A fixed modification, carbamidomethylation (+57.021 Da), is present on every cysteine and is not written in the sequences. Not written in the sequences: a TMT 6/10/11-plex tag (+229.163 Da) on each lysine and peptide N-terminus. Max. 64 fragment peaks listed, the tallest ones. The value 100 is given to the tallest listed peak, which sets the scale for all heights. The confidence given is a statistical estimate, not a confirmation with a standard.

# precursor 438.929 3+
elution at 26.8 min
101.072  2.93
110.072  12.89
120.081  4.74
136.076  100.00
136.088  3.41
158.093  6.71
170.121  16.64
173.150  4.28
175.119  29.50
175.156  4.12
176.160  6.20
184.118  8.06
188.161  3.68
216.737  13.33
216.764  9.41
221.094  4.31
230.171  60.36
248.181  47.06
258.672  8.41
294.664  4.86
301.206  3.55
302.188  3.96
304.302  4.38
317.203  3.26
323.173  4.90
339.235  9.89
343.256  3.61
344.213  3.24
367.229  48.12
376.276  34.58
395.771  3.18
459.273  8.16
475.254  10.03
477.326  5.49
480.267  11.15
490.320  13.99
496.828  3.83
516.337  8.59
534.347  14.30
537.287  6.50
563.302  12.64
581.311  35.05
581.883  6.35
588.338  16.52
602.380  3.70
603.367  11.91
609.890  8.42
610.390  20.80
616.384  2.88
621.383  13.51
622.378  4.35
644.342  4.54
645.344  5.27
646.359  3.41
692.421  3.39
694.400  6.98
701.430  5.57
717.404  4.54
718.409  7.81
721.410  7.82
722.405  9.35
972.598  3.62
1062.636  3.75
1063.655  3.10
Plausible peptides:
  SYTLSGTK	confident, 99%
Modified residues: only the fixed ones
Elemental formula: C53[13C]8H101N11[15N]2O18
Share of listed intensity explained: 43%
Bonds covered: 7 of 7
Source protein: Glutaryl-CoA dehydrogenase, mitochondrial (Gcdh, A6IY64)
Position in protein: 212-219
Taxon: Rattus norvegicus
Observed mass: 1313.765 Da
Order not shown by the fragments: none
Explained peaks:
mz,ion
376.276,y1+
477.326,y2+
534.347,y3+
621.383,y4+
317.203,b1+
480.267,b2+
581.311,b3+
694.400,b4+
516.337,y3-H2O+
258.672,y3-H2O++
603.367,y4-H2O+
302.188,y4-H2O++
563.302,b3-H2O+
136.076,Y immonium
230.171,whole tag

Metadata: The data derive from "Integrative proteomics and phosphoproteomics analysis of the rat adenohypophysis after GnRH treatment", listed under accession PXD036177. The origin of the sample is Rattus norvegicus. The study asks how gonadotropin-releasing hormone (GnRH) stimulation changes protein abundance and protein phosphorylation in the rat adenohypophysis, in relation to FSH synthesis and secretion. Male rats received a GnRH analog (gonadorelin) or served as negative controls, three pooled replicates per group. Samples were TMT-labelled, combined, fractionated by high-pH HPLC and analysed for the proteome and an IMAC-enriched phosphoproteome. The enzyme used for digestion was trypsin. Instrument = Q Exactive HF; fragmentation = HCD.